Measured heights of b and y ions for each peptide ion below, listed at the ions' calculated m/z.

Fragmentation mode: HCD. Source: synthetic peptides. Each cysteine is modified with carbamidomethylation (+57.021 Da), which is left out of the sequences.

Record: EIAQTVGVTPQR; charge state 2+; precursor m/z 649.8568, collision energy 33
175.119|190 y1
243.134|190 b2
314.171|40 b3
329.188|20 y6 2+
400.230|310 y3
442.230|40 b4
501.278|350 y4
543.277|60 b5
600.346|130 y5
657.368|1000 y6
756.436|470 y7
857.484|530 y8
985.543|140 y9
1056.580|220 y10

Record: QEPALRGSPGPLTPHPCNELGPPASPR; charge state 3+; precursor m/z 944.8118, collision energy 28
272.172|53 y2
624.346|158 y6
647.814|368 y12 2+
652.852|53 b13 2+
681.368|211 y7
716.344|53 y13 2+
764.870|368 y14 2+
769.907|263 b15 2+
794.452|158 y8
815.394|53 y15 2+
993.511|105 b10
997.499|105 y19 2+
1019.992|53 b19 2+
1037.537|53 y10
1105.045|105 b21 2+
1197.568|53 y11
1203.648|53 b12
1288.164|105 y25 2+
1294.621|1000 y12
1304.696|316 b13
1528.733|158 y14
1538.807|158 b15

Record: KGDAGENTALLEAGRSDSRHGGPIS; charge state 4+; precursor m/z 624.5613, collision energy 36
106.050|387 y1
110.071|494 Imm-H
186.124|43 b2
301.151|75 b3
309.154|22 y9 3+
316.187|43 y3
336.651|43 b7 2+
372.188|86 b4
387.175|204 b8 2+
405.714|43 y8 2+
422.693|43 b9 2+
429.209|86 b5
479.235|32 b10 2+
558.252|269 b6
567.289|54 y6
613.305|151 y12 2+
648.824|408 y13 2+
672.295|269 b7
708.346|43 b21 3+
708.686|43 y21 3+
713.345|817 y14 2+
723.390|32 y7
727.353|1000 b22 3+
742.379|32 b15 2+
759.704|43 b23 3+
769.887|1000 y15 2+
773.342|355 b8
797.398|107 b24 3+
810.422|151 y8
826.429|871 y16 2+
843.408|151 b17 2+
844.380|398 b9
861.948|269 y17 2+
912.472|65 y18 2+
957.464|172 b10
1012.481|43 y10

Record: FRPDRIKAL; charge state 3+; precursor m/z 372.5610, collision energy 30
132.102|350 y1
203.139|90 y2
300.713|60 y5 2+
304.177|150 b2
331.234|20 y3
336.682|320 b5 2+
393.224|70 b6 2+
406.753|100 y7 2+
457.272|1000 b7 2+
492.791|280 b8 2+
516.257|190 b4
672.358|10 b5
785.442|10 b6

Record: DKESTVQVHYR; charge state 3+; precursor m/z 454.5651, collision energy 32
175.119|250 y1
238.124|250 y3 2+
244.129|150 b2
287.658|60 y4 2+
338.182|460 y2
351.688|80 y5 2+
373.172|150 b3
401.222|140 y6 2+
451.746|100 y7 2+
460.204|30 b4
475.241|1000 y3
495.262|200 y8 2+
559.783|130 y9 2+
561.251|130 b5
574.310|780 y4
623.831|10 y10 2+
660.320|80 b6
702.368|800 y5
788.378|30 b7
801.437|190 y6
887.447|10 b8
902.484|80 y7
989.516|30 y8

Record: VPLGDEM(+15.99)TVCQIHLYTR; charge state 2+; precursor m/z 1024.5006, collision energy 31
175.119|213 y1
197.128|340 b2
276.167|298 y2
310.213|96 b3
367.234|53 b4
439.230|798 y3
482.261|255 b5
552.314|575 y4
611.304|160 b6
645.835|21 y10 2+
689.373|1000 y5
719.352|43 y11 2+
748.847|32 b13 2+
758.339|106 b7
783.874|85 y12 2+
802.457|234 y6
841.387|160 y13 2+
859.387|128 b8
869.898|287 y14 2+
926.440|117 y15 2+
930.516|319 y7
958.455|96 b9
974.966|798 y16 2+
1090.546|745 y8
1189.615|330 y9
1290.662|330 y10
1359.628|32 b12
1437.698|85 y11
1738.789|43 y14

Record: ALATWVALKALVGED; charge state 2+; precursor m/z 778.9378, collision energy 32
134.045|120 y1
185.128|1000 b2
256.166|420 b3
263.087|100 y2
320.109|340 y3
357.213|350 b4
419.177|240 y4
513.311|50 b10 2+
532.261|80 y5
543.293|140 b5
603.298|60 y6
642.361|290 b6
713.398|160 b7
731.393|500 y7
826.482|110 b8
844.477|380 y8
915.515|750 y9
954.577|150 b9
1014.583|520 y10
1025.614|390 b10
1138.698|260 b11
1200.662|220 y11
1237.767|90 b12
1301.710|110 y12
1372.747|50 y13

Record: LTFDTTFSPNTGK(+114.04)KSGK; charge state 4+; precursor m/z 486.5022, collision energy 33
147.113|30 y1
204.134|50 y2
215.139|130 b2
291.166|90 y3
344.193|130 y9 3+
359.714|10 y6 2+
373.204|30 y10 3+
410.238|50 y7 2+
419.261|60 y4
467.259|110 y8 2+
477.234|70 b4
515.786|1000 y9 2+
559.302|570 y10 2+
578.282|60 b5
632.836|220 y11 2+
679.330|20 b6
683.360|30 y12 2+
718.421|140 y6
733.884|40 y13 2+
791.397|30 y14 2+
819.468|170 y7
933.511|130 y8
1030.564|130 y9
1117.596|30 y10
1264.664|10 y11

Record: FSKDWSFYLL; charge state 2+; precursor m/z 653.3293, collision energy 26
132.102|130 y1
235.108|60 b2
245.186|480 y2
363.203|30 b3
408.249|60 y3
449.708|50 b7 2+
478.230|40 b4
531.240|210 b8 2+
587.782|70 b9 2+
664.309|120 b5
751.341|90 b6
898.409|500 b7
1061.473|1000 b8
1071.551|60 y8
1158.583|30 y9
1174.557|190 b9

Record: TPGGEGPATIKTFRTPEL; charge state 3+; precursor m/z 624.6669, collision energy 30
132.102|29 y1
199.108|159 b2
256.129|14 b3
358.197|58 y3
442.193|29 b5
496.282|87 y8 2+
552.824|43 y9 2+
615.346|43 y5
687.393|43 y12 2+
707.378|43 b14 2+
715.904|188 y13 2+
762.414|116 y6
768.352|58 b9
780.425|72 y14 2+
808.936|246 y15 2+
837.446|1000 y16 2+
863.462|362 y7
870.949|29 b17 2+
885.973|174 y17 2+
991.557|159 y8
1104.641|43 y9

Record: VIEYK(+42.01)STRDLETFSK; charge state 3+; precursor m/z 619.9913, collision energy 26
213.160|90 b2
234.145|20 y2
342.202|10 b3
482.261|20 y4
592.301|40 y10 2+
677.354|50 y11 2+
758.886|200 y12 2+
823.407|1000 y13 2+
879.949|170 y14 2+